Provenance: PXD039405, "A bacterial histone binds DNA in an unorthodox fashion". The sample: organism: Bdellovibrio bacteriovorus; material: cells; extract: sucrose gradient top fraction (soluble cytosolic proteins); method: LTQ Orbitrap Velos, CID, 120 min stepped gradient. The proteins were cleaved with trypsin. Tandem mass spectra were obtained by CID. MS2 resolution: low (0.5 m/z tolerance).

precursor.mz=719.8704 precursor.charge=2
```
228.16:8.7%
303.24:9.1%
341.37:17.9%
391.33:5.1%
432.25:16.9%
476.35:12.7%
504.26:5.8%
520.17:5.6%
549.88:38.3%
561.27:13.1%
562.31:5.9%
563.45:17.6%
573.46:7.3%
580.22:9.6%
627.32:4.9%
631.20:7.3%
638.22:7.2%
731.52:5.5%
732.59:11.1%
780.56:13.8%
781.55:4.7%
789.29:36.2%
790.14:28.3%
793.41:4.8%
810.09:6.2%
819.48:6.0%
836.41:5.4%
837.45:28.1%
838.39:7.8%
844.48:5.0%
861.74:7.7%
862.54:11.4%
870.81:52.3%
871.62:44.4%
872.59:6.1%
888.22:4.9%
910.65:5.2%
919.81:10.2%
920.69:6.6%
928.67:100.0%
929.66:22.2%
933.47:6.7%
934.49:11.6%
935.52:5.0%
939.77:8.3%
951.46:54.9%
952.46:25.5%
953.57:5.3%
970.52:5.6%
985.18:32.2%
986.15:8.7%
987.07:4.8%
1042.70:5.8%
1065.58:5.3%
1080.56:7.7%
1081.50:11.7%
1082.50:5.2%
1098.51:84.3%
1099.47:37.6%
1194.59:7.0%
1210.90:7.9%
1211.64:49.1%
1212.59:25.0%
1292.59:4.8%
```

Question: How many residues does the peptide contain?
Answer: It contains 11 residues.

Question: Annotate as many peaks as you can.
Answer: 303.24: y2+ +RK, 432.25: y3+ +E, 561.27: y4+ +E, 837.45: y6+ +EF, 951.46: y7+ +N, 476.35: y7++, 1098.51: y8+ +F, 549.88: y8++, 1211.64: y9+ +I, 228.16: b2+ +NI, 341.37: b3+ +I, 731.52: b6+ +FNE, 1292.59: b10+, 819.48: y6-H2O+, 933.47: y7-H2O+, 934.49: y7-NH3+, 1080.56: y8-H2O+, 1081.50: y8-NH3+, 1194.59: y9-NH3+, 562.31: y4+ M+1, 838.39: y6+ M+1, 935.52: y7-NH3+ M+1, 952.46: y7+ M+1, 1082.50: y8-NH3+ M+1, 1099.47: y8+ M+1, 1212.59: y9+ M+1

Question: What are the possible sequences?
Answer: NIIFNEFEERK [very strong]